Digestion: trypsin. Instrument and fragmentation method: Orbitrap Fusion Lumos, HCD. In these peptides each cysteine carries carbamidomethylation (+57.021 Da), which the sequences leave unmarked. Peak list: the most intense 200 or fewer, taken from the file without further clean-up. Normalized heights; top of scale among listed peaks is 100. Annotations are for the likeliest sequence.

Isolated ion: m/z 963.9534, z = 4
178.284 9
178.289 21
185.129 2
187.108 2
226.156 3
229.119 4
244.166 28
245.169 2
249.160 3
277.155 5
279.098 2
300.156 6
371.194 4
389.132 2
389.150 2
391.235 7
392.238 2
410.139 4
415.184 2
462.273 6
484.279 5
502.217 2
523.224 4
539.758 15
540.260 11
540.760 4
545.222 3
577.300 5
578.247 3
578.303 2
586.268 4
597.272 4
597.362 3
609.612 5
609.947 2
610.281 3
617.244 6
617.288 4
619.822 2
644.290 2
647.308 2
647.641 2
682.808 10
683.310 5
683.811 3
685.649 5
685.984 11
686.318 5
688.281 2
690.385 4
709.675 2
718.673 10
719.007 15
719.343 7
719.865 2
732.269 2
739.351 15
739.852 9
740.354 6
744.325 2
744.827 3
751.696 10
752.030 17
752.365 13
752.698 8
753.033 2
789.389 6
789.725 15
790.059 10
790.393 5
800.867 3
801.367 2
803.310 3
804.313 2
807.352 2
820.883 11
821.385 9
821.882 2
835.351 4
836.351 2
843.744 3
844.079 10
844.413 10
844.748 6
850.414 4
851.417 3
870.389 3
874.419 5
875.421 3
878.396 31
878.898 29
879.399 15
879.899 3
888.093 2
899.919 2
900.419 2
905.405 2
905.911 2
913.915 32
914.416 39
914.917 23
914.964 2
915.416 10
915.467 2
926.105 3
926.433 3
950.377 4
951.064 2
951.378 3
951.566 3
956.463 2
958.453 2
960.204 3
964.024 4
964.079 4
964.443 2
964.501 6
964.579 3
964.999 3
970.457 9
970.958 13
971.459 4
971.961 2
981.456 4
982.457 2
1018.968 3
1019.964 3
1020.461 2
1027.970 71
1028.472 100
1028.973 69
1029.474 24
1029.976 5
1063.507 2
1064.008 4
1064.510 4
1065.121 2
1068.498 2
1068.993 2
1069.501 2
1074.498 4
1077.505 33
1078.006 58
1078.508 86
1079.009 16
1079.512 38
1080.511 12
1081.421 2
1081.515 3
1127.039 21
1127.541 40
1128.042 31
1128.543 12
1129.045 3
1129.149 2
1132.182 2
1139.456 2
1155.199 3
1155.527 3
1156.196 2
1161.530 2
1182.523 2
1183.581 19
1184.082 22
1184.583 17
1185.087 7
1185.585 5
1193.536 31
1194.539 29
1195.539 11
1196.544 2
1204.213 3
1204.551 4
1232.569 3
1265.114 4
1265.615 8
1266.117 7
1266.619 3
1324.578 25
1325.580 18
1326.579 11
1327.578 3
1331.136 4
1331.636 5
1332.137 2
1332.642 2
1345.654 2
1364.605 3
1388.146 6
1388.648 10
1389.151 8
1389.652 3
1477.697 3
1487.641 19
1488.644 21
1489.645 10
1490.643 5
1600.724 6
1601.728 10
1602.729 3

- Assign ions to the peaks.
  b18++ M+1 1028.472; y9+ 1078.508; b18++ 1027.970; b18++ M+2 1028.973; b19++ M+1 1078.006; b20++ M+1 1127.541; b16++ M+1 914.416; y9+ M+1 1079.512; b19++ 1077.505; b16++ 913.915; y10+ 1193.536; b20++ M+2 1128.042; b15++ 878.396; b15++ M+1 878.898; y10+ M+1 1194.539; y2+ 244.166; y11+ 1324.578; b18++ M+3 1029.474; b16++ M+2 914.917; b21++ M+1 1184.082; y12+ M+1 1488.644; b20++ 1127.039; y12+ 1487.641; b21++ 1183.581; y11+ M+1 1325.580; b20+++ M+1 752.030; b21++ M+2 1184.583; b21+++ M+1 789.725; b15++ M+2 879.399; b19+++ M+1 719.007; y9++ 539.758; b13++ 739.351; b20+++ M+2 752.365; b17++ M+1 970.958; b20++ M+3 1128.543; y9+ M+2 1080.511; y11+ M+2 1326.579; b14++ 820.883; b18+++ M+1 685.984; y9++ M+1 540.260; y10+ M+2 1195.539; b12++ 682.808; b19+++ 718.673; b21+++ M+2 790.059; y12+ M+2 1489.645; y13+ M+1 1601.728; b20+++ 751.696; b16++ M+3 915.416; b22+++ M+1 844.079; b24++ M+1 1388.648; b22+++ M+2 844.413; b17++ 970.457; b13++ M+1 739.852; b14++ M+1 821.385; b22++ M+1 1265.615; b20+++ M+3 752.698; b24++ M+2 1389.151; b19+++ M+2 719.343; y3+ 391.235; b21++ M+3 1185.087; b22++ M+2 1266.117; b13++ M+2 740.354; b22+++ M+3 844.748; internal PMCLD 617.244; b21+++ 789.389; b24++ 1388.146; y4+ 462.273; y13+ 1600.724; internal DAL 300.156; b8+ 874.419; y12+ M+3 1490.643; y5+ 577.300; b16+++ 609.612; b12++ M+1 683.310; b18+++ M+2 686.318; internal LY 277.155; b18+++ 685.649; b21+++ M+3 790.393; internal YMD 410.139; y10++ 597.272; y7+ 850.414; b17++ M+2 971.459; internal LD 229.119; y6+ 690.385; internal MLYD 523.224; y8+ 981.456; b11++ 617.288; b22++ 1265.114; y9++ M+2 540.760; b18-H2O++ 1018.968; b22++ M+3 1266.619; b22+++ 843.744; internal LY-CO 249.160; b24++ M+3 1389.652; b12++ M+2 683.811; y7+ M+1 851.417; y13+ M+2 1602.729; b15++ M+3 879.899; y9+ M+3 1081.515; b16+++ M+2 610.281; b12+ 1364.605; y2-H2O+ 226.156; y12++ M+1 744.827; b8+ M+1 875.421; y13++ 800.867; b13+ 1477.697; y11+ M+3 1327.578; y2+ M+1 245.169; b17+++ M+1 647.641; y10+ M+3 1196.544; internal PMC 389.132; internal DALD 415.184; y8+ M+1 982.457; b14++ M+2 821.882; b16-NH3++ 905.405; y12++ 744.325; internal PMCL 502.217; y5+ M+1 578.303; y13++ M+1 801.367; b10-H2O+ 1068.498; internal PMCLDA 688.281; b16-NH3++ M+1 905.911; internal AL 185.129; b16+++ M+1 609.947; internal CLD 389.150; b17+++ 647.308; y3+ M+1 392.238; internal YD 279.098; b10-H2O+ M+1 1069.501; b17++ M+3 971.961

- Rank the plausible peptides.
  LNGDHVTHPDFMLYDALDVVLYMDPMCLDAFPK
Chance of being right: 0.99